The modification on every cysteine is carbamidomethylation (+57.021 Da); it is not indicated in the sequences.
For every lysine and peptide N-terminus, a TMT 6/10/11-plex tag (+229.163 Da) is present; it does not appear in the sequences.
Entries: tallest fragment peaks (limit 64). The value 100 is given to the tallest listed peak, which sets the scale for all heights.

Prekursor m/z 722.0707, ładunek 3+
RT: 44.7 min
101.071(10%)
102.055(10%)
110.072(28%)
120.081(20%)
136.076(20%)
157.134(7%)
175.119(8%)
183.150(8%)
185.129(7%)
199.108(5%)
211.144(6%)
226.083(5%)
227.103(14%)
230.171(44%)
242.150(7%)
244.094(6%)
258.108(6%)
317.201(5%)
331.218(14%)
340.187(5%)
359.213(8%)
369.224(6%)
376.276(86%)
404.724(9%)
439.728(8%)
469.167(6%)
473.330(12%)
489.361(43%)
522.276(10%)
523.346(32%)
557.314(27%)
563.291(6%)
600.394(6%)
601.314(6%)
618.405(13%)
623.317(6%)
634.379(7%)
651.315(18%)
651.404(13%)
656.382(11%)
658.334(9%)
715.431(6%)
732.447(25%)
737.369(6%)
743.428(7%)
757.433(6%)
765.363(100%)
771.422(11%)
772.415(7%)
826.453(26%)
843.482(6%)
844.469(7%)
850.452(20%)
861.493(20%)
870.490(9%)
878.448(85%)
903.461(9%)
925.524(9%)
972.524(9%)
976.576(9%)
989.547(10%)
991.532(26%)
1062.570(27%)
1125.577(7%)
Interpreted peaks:
376.276 y1 +K
489.361 y2 +L
618.405 y3 +E
732.447 y4 +N
861.493 y5 +E
989.547 y6 +Q
359.213 b1 +E
522.276 b2 +Y
651.315 b3 +E
765.363 b4 +N
878.448 b5 +I
991.532 b6 +I
1062.570 b7 +A
600.394 y3-H2O
843.482 y5-H2O
844.469 y5-NH3
972.524 y6-NH3
331.218 a1
737.369 a4
850.452 a5
157.134 internal-IA-CO
185.129 internal-IA
226.083 internal-EN-H2O
242.150 internal-LQ
244.094 internal-EN
258.108 internal-QE
101.071 immonium Q
102.055 immonium E
136.076 immonium Y
230.171 whole tag
Candidates, best first:
1. EYENIIALQENELK, 0.99
Mass error: +3.4 ppm
Bonds covered: 13 of 13
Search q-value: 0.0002
From protein: Nucleobindin-2 (NUCB2, P80303)
Location: 349-362
Measured neutral mass: 2163.190 Da
Order taken from the database: none

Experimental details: The sample analysed here came from Homo sapiens. Recorded for this sample: run type: fraction series; material: synovial tissue; mixed groups: rheumatoid arthritis pools and osteoarthritis pools; extract: high pH reversed-phase peptide fraction. The proteins had been digested by trypsin. MS instrument: Q Exactive | fragmentation: HCD.